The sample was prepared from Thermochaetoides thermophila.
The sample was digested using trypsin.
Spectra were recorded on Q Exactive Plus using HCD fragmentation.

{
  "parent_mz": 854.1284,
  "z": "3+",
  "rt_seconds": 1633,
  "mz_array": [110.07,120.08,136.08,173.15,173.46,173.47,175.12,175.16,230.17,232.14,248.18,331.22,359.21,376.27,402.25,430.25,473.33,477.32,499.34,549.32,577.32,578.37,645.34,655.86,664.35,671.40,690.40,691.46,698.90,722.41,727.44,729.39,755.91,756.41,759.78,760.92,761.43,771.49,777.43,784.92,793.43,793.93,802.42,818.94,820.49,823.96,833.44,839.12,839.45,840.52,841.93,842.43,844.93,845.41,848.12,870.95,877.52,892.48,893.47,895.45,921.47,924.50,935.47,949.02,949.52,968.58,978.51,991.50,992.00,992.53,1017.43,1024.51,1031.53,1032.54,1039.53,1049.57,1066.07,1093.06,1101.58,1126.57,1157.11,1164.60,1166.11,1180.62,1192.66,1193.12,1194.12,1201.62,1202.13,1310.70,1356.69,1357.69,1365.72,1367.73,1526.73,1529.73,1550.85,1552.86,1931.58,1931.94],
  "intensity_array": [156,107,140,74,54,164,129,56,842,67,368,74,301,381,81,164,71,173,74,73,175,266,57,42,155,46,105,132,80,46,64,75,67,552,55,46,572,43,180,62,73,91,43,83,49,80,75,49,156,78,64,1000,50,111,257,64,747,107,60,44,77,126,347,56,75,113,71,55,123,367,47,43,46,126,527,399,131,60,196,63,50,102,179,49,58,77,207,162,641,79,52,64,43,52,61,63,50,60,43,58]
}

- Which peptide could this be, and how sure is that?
  [TMT6plex]-EAFSLFDK[TMT6plex]DGDGQ[Deamidated]ITTK[TMT6plex] (confidence 99%)

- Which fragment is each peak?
  376.27 -> y1, 477.32 -> y2, 578.37 -> y3, 691.46 -> y4, 877.52 -> y6, 1049.57 -> y8, 1164.60 -> y9, 761.43 -> y10²⁺, 818.94 -> y11²⁺, 892.48 -> y12²⁺, 949.02 -> y13²⁺, 992.53 -> y14²⁺, 1066.07 -> y15²⁺, 1101.58 -> y16²⁺, 359.21 -> b1, 430.25 -> b2, 577.32 -> b3, 664.35 -> b4, 777.43 -> b5, 924.50 -> b6, 1039.53 -> b7, 698.90 -> b8²⁺, 756.41 -> b9²⁺, 784.92 -> b10²⁺, 842.43 -> b11²⁺, 870.95 -> b12²⁺, 935.47 -> b13²⁺, 992.00 -> b14²⁺, 1093.06 -> b16²⁺, 1032.54 -> y8-NH3, 331.22 -> a1, 402.25 -> a2, 549.32 -> a3, 848.12 -> precursor-H2O³⁺, 645.34 -> int. DK[TMT6plex]DG, 120.08 -> immonium F, 230.17 -> tag ion, 949.52 -> y13²⁺ iso1

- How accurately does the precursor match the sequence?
  Error in ppm: -1.7 (calculated m/z 854.1298).

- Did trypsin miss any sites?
  Missed sites: 1, after K8.